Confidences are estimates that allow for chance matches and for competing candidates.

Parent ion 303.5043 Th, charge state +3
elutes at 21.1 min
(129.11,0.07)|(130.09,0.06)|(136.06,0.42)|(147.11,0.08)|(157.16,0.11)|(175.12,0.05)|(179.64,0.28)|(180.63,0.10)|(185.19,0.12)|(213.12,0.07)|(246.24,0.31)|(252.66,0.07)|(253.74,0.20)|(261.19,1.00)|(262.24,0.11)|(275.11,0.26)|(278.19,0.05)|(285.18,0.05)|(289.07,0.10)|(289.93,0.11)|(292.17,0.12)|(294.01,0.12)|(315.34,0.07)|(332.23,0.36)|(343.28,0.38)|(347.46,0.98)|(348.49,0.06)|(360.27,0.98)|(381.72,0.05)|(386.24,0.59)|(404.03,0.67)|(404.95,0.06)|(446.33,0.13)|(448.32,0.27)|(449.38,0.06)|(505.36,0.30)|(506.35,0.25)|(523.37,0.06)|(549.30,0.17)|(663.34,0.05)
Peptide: KWAYNVK (0.98)
Modifications: none
Precursor error: -0.6 ppm
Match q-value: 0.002
Precursor neutral mass: 907.491 Da
Peak assignments: 360.27 [y3], 386.24 [b3], 136.06 [imm Y], 332.23 [b5^2], 246.24 [y2], 275.11 [b4^2], 549.30 [b4], 147.11 [y1], 315.34 [b2], 129.11 [y1-H2O], 523.37 [y4], 663.34 [b5]

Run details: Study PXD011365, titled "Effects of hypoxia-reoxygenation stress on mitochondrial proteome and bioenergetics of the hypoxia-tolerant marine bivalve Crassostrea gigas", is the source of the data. Source organism: Magallana gigas. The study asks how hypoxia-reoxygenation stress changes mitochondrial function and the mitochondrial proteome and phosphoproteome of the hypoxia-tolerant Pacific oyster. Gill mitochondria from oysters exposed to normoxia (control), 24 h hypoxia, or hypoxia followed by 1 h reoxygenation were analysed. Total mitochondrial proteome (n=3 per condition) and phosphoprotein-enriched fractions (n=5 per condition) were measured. The sample: material: gill mitochondria. Enzyme used for proteolysis: trypsin. Frag. method: CID. Fragments were measured at unit resolution, so match them within 0.5 m/z.